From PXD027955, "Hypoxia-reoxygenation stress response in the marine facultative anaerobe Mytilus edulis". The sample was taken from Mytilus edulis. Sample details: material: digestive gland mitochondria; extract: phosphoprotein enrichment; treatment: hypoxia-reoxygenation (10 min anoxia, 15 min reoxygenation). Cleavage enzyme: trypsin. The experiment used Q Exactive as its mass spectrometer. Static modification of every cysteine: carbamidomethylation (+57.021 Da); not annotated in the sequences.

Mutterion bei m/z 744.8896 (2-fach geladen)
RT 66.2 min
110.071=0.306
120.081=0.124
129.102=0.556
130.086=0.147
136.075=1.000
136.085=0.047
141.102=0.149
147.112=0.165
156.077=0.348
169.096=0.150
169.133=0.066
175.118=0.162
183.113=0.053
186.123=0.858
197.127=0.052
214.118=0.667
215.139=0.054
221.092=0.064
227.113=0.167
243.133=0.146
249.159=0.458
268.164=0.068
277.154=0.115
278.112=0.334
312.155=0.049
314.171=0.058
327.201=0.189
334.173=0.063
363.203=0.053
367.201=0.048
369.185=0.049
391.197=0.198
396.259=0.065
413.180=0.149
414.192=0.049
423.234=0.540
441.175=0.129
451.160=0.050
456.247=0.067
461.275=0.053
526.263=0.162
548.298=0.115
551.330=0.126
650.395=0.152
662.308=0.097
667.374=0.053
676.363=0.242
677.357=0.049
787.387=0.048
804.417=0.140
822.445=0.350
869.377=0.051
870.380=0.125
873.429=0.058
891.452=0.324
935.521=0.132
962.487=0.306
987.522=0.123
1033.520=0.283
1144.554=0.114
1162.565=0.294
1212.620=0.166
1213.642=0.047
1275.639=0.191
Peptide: NVIEAASQGASNSIK
ID confidence: 0.99
Mods: none; Chemical formula: C61H105N19O24; Calculated mass: 1487.7580 Da; Error: +4.5 ppm; Explained intensity: 41%; Cleavages seen: 10 of 14; Organism: Mytilus edulis; Stretches of unproven order: N1-V2, G9-A10, N12-I14
Explained peaks: 129.102 [y1-H2O]; 130.086 [y1-NH3]; 147.112 [y1]; 186.123 [a2]; 214.118 [b2]; 314.171 [internal IEA]; 327.201 [b3]; 456.247 [b4]; 461.275 [y4]; 548.298 [y5]; 676.363 [y7]; 787.387 [y8-NH3]; 804.417 [y8]; 873.429 [y9-H2O]; 891.452 [y9]; 962.487 [y10]; 1033.520 [y11]; 1144.554 [y12-H2O]; 1162.565 [y12]; 1275.639 [y13]